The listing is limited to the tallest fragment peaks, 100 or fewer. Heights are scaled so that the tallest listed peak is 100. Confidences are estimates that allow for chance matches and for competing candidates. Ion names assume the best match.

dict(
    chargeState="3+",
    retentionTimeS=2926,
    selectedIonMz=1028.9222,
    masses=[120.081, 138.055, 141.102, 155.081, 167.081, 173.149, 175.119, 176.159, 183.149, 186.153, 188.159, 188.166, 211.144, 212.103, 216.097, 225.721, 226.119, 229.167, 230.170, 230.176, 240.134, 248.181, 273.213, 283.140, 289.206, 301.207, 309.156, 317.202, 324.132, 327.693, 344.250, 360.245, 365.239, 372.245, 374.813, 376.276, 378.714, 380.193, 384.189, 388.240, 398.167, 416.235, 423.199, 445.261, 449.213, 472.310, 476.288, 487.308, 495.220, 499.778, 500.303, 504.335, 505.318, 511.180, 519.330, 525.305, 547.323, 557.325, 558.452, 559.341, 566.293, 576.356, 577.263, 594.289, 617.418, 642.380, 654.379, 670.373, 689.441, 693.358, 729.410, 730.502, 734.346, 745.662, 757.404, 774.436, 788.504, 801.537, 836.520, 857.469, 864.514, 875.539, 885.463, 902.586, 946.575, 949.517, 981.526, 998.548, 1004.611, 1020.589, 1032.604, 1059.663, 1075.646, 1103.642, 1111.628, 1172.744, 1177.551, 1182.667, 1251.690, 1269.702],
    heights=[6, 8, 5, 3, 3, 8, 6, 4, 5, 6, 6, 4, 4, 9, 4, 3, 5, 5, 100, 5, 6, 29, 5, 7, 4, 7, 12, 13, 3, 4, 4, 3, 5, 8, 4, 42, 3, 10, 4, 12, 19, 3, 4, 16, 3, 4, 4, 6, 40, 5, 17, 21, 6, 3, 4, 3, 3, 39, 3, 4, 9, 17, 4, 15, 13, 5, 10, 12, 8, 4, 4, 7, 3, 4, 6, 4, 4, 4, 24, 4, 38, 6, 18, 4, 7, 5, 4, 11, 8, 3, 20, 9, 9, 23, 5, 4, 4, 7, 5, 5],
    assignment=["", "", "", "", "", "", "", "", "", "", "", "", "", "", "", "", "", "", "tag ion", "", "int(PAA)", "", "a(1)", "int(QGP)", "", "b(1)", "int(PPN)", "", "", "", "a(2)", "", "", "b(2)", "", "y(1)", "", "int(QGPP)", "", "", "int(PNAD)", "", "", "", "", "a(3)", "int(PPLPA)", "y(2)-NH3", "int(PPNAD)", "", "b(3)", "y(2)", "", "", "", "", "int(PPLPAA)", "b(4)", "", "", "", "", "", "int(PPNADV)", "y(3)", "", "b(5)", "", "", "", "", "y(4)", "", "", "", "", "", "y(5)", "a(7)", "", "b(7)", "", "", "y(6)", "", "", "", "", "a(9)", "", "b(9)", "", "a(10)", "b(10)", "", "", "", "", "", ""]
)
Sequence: (tmt)-AAQGPPLPAAPPNADVVASTQTALLQK(tmt)
ID confidence: high
Modifications: a TMT 6/10/11-plex tag on the N-terminus and a TMT 6/10/11-plex tag on K27
Calculated mass: 3083.7385 Da
Mass error: +2.0 ppm
Intensity explained: 56%
Backbone bonds with an ion: 14 of 26
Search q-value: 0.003
Protein's organism: Rattus norvegicus
Measured neutral mass: 3083.745 Da
Order not fixed by the main ion series: P6-L7, P8-A9, P11-Q21

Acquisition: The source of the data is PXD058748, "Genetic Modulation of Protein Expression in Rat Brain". Sample from Rattus norvegicus. The sample: material: whole brain. Protein cleavage by trypsin. Precursors were fragmented using HCD; instrument: Orbitrap Fusion.